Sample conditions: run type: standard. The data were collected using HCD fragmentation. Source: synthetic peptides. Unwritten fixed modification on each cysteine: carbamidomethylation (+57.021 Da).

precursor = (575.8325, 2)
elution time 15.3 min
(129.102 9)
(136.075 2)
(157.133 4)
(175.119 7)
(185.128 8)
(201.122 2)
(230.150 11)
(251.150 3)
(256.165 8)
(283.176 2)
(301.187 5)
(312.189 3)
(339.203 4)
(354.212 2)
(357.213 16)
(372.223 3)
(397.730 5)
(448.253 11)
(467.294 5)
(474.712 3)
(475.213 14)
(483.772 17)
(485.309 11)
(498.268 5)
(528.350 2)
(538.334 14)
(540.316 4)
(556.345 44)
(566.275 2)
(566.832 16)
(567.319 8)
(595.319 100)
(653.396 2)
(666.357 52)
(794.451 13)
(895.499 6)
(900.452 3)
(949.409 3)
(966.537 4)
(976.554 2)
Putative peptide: ALATKAPPPER (prob. 99%)
Modified residues: none | Formula: C51H87N15O15 | Monoisotopic mass: 1149.6506 Da | Bond coverage: 8 of 10
Fragment annotation: a2 = 157.133, y1 = 175.119, b2 = 185.128, internal TK = 230.150, b3 = 256.165, internal ATK-18 = 283.176, internal ATK = 301.187, b4-18 = 339.203, b4 = 357.213, internal ATKA = 372.223, y7(2+) = 397.730, y8(2+) = 448.253, b5-18 = 467.294, y9(2+) = 483.772, b5 = 485.309, y4 = 498.268, a6 = 528.350, b6-18 = 538.334, y10(2+) = 540.316, b6 = 556.345, precursor-18(2+) = 566.832, precursor-17(2+) = 567.319, y5 = 595.319, b7 = 653.396, y6 = 666.357, y7 = 794.451, y8 = 895.499, y9 = 966.537, b10 = 976.554